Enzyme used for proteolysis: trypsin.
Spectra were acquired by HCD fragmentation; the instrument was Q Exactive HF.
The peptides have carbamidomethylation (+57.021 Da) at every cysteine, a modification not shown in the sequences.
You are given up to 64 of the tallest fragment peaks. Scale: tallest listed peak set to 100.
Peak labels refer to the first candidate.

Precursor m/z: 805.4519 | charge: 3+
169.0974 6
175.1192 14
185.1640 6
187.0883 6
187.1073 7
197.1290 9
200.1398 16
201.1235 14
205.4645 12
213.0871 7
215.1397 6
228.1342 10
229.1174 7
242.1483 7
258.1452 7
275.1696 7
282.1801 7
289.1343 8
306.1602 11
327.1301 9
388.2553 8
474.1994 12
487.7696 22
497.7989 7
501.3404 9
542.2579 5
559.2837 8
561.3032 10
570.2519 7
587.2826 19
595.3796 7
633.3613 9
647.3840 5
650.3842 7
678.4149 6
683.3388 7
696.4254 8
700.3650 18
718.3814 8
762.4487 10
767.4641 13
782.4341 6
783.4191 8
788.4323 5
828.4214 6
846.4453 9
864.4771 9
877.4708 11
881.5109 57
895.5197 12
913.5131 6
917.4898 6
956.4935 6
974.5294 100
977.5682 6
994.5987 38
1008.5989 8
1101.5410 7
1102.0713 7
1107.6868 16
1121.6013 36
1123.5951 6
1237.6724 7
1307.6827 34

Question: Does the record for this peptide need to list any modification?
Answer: No modification to report.

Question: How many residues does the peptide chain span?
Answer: 21 residues in total.

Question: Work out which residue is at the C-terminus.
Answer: Lysine, written K.

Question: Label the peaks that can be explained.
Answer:
  169.0974 internal-PA
  197.1290 b2
  200.1398 internal-NI-CO
  213.0871 internal-PD
  215.1397 internal-IT
  228.1342 internal-NI
  242.1483 internal-IQ
  258.1452 y2-NH3
  275.1696 y2
  282.1801 internal-PAI
  327.1301 internal-PDN
  388.2553 y3
  474.1994 internal-FPDN
  487.7696 y8(2+)
  501.3404 y4
  561.3032 y9(2+)
  587.2826 internal-PDNFL
  595.3796 b6
  678.4149 b7-H2O
  696.4254 b7
  700.3650 internal-PDNFLI
  762.4487 y6
  767.4641 b8
  864.4771 b9-NH3
  877.4708 y7
  881.5109 b9
  974.5294 y8
  977.5682 b10-NH3
  994.5987 b10
  1107.6868 b11
  1121.6013 y9
  1307.6827 y10

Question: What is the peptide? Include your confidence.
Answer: VPAITLTANIIWFPDNFLIQK
Match confidence: 0.99

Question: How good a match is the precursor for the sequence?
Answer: Calculation gives m/z 805.4543, hence an error of -2.9 ppm.

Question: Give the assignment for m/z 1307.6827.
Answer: The m/z 1307.6827 peak is y10, meaning the last 10 residues (WFPDNFLIQK), charge 1+.

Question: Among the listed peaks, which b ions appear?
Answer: b2, b6, b7, b8, b9, b10 and b11.